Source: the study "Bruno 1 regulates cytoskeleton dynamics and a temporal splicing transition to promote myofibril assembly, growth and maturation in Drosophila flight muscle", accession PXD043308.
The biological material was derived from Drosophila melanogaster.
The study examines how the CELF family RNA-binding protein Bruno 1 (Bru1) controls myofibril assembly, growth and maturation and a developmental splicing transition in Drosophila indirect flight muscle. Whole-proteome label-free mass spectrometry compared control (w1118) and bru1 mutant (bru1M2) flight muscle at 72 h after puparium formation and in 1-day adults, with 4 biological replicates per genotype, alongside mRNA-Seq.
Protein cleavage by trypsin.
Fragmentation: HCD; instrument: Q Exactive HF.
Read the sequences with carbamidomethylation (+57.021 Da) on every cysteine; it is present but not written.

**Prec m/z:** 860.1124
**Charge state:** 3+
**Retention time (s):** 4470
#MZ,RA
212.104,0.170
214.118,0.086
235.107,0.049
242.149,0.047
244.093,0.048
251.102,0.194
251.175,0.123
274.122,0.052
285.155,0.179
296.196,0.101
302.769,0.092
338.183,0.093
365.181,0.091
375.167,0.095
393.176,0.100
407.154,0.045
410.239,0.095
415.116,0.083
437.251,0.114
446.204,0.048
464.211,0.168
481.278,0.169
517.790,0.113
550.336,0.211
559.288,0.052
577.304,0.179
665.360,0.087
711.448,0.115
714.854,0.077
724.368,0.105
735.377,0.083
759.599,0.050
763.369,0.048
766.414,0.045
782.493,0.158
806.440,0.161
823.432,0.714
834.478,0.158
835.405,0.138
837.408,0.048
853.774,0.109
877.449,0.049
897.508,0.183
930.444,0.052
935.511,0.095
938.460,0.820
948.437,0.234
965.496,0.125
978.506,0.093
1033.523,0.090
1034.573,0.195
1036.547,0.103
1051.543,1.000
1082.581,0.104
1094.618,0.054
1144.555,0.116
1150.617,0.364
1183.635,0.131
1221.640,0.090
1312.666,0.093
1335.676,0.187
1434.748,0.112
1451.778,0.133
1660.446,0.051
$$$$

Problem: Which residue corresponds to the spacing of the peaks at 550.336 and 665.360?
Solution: The gap comes to 115.024. The residue that fits is aspartate (D), residue mass 115.027.

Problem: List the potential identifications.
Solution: ASAYALQDQPVVNAVIDGTDIVYR
Match probability: 99%

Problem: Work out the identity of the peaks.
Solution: y9 = 1051.543 | y8 = 938.460 | y7 = 823.432 | y10 = 1150.617 | b9 = 948.437 | y4 = 550.336 | y12 = 1335.676 | int VNA = 285.155 | b6 = 577.304 | b3-H2O = 212.104 | int PVVNA = 481.278 | b5 = 464.211 | b11 = 1144.555 | y3 = 437.251 | y13 = 1434.748 | int PVV = 296.196 | b4 = 393.176 | int PVVN = 410.239 | b4-H2O = 375.167 | y2 = 338.183 | a4 = 365.181 | y11 = 1221.640 | y9-H2O = 1033.523 | y5 = 665.360 | int VN = 214.118 | b6-H2O = 559.288 | b9-H2O = 930.444 | int AY = 235.107 | int QD = 244.093 | b5-H2O = 446.204 | int LQ = 242.149 | y6 = 766.414

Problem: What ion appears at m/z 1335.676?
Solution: The peak at m/z 1335.676 is y12: the last 12 residues (NAVIDGTDIVYR), charge 1+.